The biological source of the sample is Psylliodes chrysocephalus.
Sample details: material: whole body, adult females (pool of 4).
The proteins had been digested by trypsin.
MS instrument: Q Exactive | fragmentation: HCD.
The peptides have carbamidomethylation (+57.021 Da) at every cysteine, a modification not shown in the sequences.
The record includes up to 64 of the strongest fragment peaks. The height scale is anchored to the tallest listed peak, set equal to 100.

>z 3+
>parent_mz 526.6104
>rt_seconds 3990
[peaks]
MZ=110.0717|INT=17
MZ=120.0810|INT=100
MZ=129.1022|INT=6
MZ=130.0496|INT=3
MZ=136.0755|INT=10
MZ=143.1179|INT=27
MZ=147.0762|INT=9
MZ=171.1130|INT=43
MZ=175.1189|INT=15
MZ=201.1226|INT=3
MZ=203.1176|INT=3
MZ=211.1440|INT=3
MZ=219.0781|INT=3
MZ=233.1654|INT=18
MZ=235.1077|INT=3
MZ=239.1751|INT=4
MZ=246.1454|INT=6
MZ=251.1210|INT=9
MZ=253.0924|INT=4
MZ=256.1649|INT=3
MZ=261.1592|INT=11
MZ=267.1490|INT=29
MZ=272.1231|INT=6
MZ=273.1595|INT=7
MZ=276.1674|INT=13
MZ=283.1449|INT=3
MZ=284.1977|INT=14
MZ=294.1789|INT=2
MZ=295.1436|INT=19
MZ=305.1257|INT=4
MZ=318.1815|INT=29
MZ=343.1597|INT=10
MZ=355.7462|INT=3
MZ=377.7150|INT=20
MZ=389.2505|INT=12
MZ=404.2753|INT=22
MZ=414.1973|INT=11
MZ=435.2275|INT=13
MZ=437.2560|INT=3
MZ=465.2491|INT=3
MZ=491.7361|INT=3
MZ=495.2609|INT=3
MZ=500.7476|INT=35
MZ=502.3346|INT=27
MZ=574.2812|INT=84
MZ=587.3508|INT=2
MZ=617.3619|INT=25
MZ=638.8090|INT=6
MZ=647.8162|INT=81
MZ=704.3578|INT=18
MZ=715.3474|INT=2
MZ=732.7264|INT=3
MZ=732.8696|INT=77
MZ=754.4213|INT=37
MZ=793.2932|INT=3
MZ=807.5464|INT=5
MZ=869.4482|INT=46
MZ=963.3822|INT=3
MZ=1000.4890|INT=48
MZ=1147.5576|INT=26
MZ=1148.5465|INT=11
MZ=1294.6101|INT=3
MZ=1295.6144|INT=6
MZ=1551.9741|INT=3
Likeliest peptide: IGLFFMDHDLITR [very strong]
Chemical formula: C73H112N18O19S
Theoretical neutral mass: 1576.8072 Da
Precursor error: +1.4 ppm
Explained intensity: 83%
Bonds covered: 12 of 12
Source protein: 26S proteasome non-ATPase regulatory subunit 6 (PSYICH_LOCUS15534, A0A9P0GLI5)
Protein positions: 147-159
Species: Psylliodes chrysocephalus
Measured neutral mass: 1576.809 Da
Order not shown by the fragments: none
Annotated peaks: 175.1189 y(1)+; 276.1674 y(2)+; 389.2505 y(3)+; 502.3346 y(4)+; 617.3619 y(5)+; 754.4213 y(6)+; 377.7150 y(6)++; 869.4482 y(7)+; 435.2275 y(7)++; 1000.4890 y(8)+; 500.7476 y(8)++; 1147.5576 y(9)+; 574.2812 y(9)++; 647.8162 y(10)++; 704.3578 y(11)++; 732.8696 y(12)++; 171.1130 b(2)+; 284.1977 b(3)+; 638.8090 y(10)-H2O++; 143.1179 a(2)+; 233.1654 internal LF-CO; 253.0924 internal DH; 261.1592 internal LF; 267.1490 internal FF-CO; 295.1436 internal FF; 318.1815 internal GLF; 465.2491 internal GLFF; 110.0717 H immonium; 120.0810 F immonium